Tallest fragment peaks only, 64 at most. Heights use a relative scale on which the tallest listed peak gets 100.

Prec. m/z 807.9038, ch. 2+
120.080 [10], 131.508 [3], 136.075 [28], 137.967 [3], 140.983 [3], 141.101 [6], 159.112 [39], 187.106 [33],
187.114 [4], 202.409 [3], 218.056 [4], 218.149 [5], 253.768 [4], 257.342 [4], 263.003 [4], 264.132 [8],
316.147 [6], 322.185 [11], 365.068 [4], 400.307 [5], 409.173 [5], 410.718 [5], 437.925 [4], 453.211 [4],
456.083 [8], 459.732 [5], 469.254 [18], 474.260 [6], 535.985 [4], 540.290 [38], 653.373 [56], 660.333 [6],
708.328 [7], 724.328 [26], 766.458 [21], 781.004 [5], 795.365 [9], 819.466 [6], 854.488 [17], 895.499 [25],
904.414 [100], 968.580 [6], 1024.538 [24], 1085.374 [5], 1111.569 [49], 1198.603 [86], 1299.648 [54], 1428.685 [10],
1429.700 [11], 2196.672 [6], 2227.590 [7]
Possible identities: {"SVETSSEEILAFFR": "99%"}
Modified residues: none
Elemental formula: C72H111N17O25
Precursor mass error: -0.4 ppm
Share of listed intensity explained: 60%
Bonds covered: 11 of 13
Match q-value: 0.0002
Residues the ladder does not order: S1-V2, F13-R14
Matched peaks: 322.185 y2 +FR; 469.254 y3 +F; 540.290 y4 +A; 653.373 y5 +L; 766.458 y6 +I; 895.499 y7 +E; 1024.538 y8 +E; 1111.569 y9 +S; 1198.603 y10 +S; 1299.648 y11 +T; 1428.685 y12 +E; 187.106 b2 +SV; 316.147 b3 +E; 159.112 a2; 120.080 immonium F; 1429.700 y12 isotope

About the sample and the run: organism=Arabidopsis thaliana. The sample: strain: Col-0; extract: anti-YFP co-immunoprecipitate. The enzyme used for digestion was trypsin. Note that the instrument was Q Exactive. Multiply charged fragments may be listed at their singly charged m/z, since the data were charge-deconvoluted.